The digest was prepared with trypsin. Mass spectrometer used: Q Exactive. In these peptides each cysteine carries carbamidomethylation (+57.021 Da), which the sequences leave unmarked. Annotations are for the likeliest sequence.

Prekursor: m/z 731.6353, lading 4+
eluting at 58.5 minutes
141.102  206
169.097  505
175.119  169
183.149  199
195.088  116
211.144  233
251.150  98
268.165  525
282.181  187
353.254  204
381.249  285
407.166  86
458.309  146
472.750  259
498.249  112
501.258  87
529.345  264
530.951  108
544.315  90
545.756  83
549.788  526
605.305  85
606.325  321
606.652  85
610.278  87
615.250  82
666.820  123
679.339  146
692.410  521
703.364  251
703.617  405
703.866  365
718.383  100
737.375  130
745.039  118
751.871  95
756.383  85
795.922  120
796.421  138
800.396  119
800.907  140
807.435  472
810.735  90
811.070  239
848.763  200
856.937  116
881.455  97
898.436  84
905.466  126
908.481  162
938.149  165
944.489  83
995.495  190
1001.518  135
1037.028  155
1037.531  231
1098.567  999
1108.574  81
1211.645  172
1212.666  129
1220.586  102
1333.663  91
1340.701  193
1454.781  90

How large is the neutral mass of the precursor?
2922.512 Da. Working: subtract the proton mass 1.00728 from the m/z, then multiply by 4.

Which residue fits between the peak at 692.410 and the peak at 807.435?
For a gap of 115.025, the match is aspartate (D), with residue mass 115.027.

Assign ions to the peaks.
141.102 is internal-PA-CO | 169.097 is internal-PA | 175.119 is y1 | 183.149 is a2 | 195.088 is internal-GH | 211.144 is b2 | 251.150 is internal-HL | 268.165 is internal-PAV | 282.181 is b3 | 353.254 is a4 | 381.249 is b4 | 407.166 is internal-PGHD | 458.309 is y4 | 472.750 is y8^2 | 501.258 is y9^2 | 529.345 is y5 | 530.951 is y14^3 | 544.315 is internal-PAVLY | 549.788 is y10^2 | 605.305 is internal-PQHLE | 606.325 is y11^2 | 692.410 is y6 | 703.364 is y26^4 | 703.617 is y26^4+i | 703.866 is y26^4+2i | 718.383 is y13-H2O^2 | 737.375 is y20^3 | 756.383 is y21^3 | 795.922 is y14^2 | 796.421 is y14^2+i | 807.435 is y7 | 810.735 is y22^3 | 811.070 is y22^3+i | 856.937 is b16^2 | 881.455 is y24^3 | 944.489 is y8 | 1001.518 is y9 | 1037.028 is y19^2 | 1037.531 is y19^2+i | 1098.567 is y10 | 1108.574 is b11 | 1211.645 is y11 | 1212.666 is y11+i | 1340.701 is y12

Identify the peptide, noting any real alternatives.
IPAVLYGHGAEPQHLELPGHDYAAVLR (high)